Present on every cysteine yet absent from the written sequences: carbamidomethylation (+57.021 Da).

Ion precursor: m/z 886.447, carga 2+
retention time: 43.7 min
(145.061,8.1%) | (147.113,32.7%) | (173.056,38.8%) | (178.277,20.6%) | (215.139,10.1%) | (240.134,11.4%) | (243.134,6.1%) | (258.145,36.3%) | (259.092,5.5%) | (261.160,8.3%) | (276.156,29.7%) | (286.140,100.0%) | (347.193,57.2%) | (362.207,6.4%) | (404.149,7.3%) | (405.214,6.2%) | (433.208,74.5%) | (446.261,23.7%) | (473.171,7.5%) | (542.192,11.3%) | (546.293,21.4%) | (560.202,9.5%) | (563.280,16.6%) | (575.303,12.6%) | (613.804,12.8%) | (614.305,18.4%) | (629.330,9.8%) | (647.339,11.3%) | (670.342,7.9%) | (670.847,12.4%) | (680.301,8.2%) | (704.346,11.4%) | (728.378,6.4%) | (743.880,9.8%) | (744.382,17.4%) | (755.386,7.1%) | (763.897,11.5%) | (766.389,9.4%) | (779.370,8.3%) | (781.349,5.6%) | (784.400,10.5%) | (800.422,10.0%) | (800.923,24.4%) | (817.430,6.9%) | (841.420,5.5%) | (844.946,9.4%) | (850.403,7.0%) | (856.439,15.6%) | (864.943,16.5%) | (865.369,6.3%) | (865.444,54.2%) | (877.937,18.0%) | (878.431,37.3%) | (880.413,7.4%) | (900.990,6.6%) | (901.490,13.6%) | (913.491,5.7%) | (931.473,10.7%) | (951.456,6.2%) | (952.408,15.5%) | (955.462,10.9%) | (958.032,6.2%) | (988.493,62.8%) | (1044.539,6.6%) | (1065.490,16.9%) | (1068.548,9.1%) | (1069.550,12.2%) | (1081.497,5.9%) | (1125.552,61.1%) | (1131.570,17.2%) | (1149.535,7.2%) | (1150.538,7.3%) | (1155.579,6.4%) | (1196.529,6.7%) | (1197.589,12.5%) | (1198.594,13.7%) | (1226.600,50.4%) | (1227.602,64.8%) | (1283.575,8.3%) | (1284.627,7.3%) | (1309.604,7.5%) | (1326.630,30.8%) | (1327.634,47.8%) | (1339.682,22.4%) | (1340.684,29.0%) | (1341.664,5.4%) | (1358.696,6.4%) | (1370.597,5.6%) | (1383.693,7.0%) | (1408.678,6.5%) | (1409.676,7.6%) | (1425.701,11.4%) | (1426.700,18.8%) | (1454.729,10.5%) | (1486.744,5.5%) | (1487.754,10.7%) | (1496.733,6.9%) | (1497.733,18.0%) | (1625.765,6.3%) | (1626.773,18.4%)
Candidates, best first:
#1 [Carbamyl]-ELFLTHGNLEEVAEK | 90%
Modifications: carbamylation on the N-terminus | Formula: C78H122N20O27 | Theoretical neutral mass: 1770.8788 Da | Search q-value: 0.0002 | Organism: Homo sapiens | Observed mass: 1770.879 Da | Order taken from the database: none
Ions assigned: b2 286.140, b3 433.208, y11 isotope 1227.602, y9 988.493, y10 1125.552, y3 347.193, y11 1226.600, b11 isotope 1327.634, b1 173.056, precursor-NH3^2+ isotope 878.431, a2 258.145, y1 147.113, b11 1326.630, y2 276.156, y12 isotope 1340.684, y4 446.261, y12 1339.682, b4 546.293, b12 isotope 1426.700, y11^2+ isotope 614.305, precursor-NH3^2+ 877.937, y13^2+ isotope 744.382, y10^2+ 563.280, b10 isotope 1198.594, y11^2+ 613.804, y5 575.303, b10 1197.589, y12^2+ isotope 670.847, b9 isotope 1069.550, y6 704.346, b12 1425.701, b5 647.339, b8 955.462, y8 931.473, b6 784.400, internal LT 215.139, y14^2+ 800.422, y13^2+ 743.880, b5-H2O 629.330, b6-H2O 766.389, b9 1068.548, internal LF 261.160, a1 145.061, y12^2+ 670.342, b12-NH3 isotope 1409.676, b11-NH3 1309.604, b13 1496.733, y7 817.430, b12-NH3 1408.678, internal FLT 362.207, a3 405.214, internal LE 243.134, internal EE 259.092, y13 1486.744, b7 841.420

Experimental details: Species in the dataset: Homo sapiens and Mus musculus. Conditions of this sample: genotype: JMJD5 wild type. For digestion, trypsin was used. Recorded with HCD fragmentation (instrument: Orbitrap Fusion Lumos).